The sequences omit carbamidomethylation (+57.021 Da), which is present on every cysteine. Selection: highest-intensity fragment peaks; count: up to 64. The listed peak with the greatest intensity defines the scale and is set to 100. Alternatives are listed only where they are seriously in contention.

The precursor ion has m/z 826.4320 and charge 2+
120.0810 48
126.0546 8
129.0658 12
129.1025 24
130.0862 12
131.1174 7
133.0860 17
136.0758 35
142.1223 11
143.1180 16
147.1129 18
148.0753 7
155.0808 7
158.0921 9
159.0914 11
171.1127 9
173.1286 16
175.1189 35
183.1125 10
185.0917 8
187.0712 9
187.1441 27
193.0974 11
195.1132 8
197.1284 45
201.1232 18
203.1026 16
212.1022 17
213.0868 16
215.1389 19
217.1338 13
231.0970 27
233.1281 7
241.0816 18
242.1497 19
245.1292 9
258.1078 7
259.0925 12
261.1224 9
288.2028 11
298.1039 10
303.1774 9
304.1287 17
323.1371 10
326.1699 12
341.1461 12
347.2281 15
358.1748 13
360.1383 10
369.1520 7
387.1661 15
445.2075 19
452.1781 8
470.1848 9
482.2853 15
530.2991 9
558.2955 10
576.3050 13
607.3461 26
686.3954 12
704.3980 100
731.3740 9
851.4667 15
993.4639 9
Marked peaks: 704.3980 [y6]; 120.0810 [immonium F]; 197.1284 [b2-H2O]; 136.0758 [immonium Y]; 187.1441 [a2]; 607.3461 [y5]; 129.1025 [y1-H2O]; 215.1389 [b2]; 445.2075 [int. PPYS]; 147.1129 [y1]; 851.4667 [y7]; 347.2281 [y3]; 358.1748 [int. PPY]; 130.0862 [y1-NH3]; 326.1699 [b3-H2O]; 558.2955 [int. PPYSL]; 360.1383 [int. TEE]; 258.1078 [int. EGA]
Potential peptides:
1. ITEEGATVFPPYSLK (prob. 90%)
Modified residues: none
Formula: C77H118N16O24
Calculated monoisotopic mass: 1650.8505 Da
Error: -0.6 ppm
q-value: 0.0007
Neutral mass: 1650.849 Da

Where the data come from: Proteolysis was carried out with trypsin. Fragmentation by HCD.